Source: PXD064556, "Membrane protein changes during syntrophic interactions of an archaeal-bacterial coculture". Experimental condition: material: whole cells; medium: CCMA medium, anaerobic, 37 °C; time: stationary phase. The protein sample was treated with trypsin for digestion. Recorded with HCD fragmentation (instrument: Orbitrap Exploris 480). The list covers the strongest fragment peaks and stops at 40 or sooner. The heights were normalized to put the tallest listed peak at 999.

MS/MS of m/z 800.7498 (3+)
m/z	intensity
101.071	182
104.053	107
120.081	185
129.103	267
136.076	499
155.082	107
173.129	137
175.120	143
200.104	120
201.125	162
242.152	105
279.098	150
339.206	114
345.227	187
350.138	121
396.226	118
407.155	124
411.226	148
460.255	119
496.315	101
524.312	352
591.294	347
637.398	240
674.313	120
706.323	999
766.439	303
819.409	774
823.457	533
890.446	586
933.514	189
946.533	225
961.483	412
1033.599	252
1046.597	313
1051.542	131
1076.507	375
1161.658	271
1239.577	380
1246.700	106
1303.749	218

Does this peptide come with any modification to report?
None to report.

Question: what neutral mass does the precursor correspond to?
Take the m/z, subtract 1.00728, multiply what remains by 3, and you get 2399.228 Da.

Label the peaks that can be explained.
y_6: 706.323
y_7: 819.409
y_8: 890.446
b_8: 823.457
imm Y: 136.076
y_9: 961.483
y_11: 1239.577
y_10: 1076.507
b_5: 524.312
y_5: 591.294
b_7: 766.439
b_11: 1161.658
b_10: 1033.599
b_6: 637.398
y_3: 345.227
imm Q: 101.071
int YD: 279.098
b_4: 411.226
y_1: 175.120
int QYD: 407.155
int YDA: 350.138
y_4: 460.255
int GPLQ: 396.226
int PLQ: 339.206
int GP: 155.082
imm M: 104.053
int LQ: 242.152
a_5: 496.315

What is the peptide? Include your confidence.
{"APELLLEGPLQYDAAIDMDVAR": "99%"}